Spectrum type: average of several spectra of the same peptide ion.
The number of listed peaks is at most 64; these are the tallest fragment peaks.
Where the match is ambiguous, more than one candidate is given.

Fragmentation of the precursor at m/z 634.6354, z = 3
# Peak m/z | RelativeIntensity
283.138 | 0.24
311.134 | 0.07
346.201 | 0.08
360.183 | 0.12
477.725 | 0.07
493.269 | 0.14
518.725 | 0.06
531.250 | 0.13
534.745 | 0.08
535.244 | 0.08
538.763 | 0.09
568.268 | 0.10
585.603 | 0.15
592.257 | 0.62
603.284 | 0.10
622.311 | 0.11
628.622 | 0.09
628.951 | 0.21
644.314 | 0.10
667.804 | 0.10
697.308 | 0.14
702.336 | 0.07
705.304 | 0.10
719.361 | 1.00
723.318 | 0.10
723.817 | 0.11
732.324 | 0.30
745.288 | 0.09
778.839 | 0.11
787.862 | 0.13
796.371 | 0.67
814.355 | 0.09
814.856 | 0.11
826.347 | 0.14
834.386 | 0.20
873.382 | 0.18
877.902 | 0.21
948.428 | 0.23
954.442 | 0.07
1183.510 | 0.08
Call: FYKEEEKNDPEFAQK - 0.99
Ion assignments: 283.138 (a2), 311.134 (b2), 346.201 (y3), 360.183 (y6^2), 477.725 (b7^2), 493.269 (y4), 531.250 (y13^3), 534.745 (b8^2), 535.244 (b8^2 iso1), 538.763 (y9^2), 568.268 (b4), 585.603 (y14^3), 592.257 (b9^2), 603.284 (y10^2), 622.311 (y5), 628.622 (precursor-H2O^3), 628.951 (precursor-NH3^3), 667.804 (y11^2), 697.308 (b5), 702.336 (y6-NH3), 705.304 (b11^2), 719.361 (y6), 723.318 (y12-H2O^2), 723.817 (y12-NH3^2), 732.324 (y12^2), 778.839 (b12^2), 787.862 (y13-NH3^2), 796.371 (y13^2), 814.355 (b13^2), 814.856 (b13^2 iso1), 826.347 (b6), 834.386 (y7), 877.902 (y14^2), 948.428 (y8), 954.442 (b7), 1183.510 (b9)

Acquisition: Source organism: Zea mays. Fragmentation was done with CID.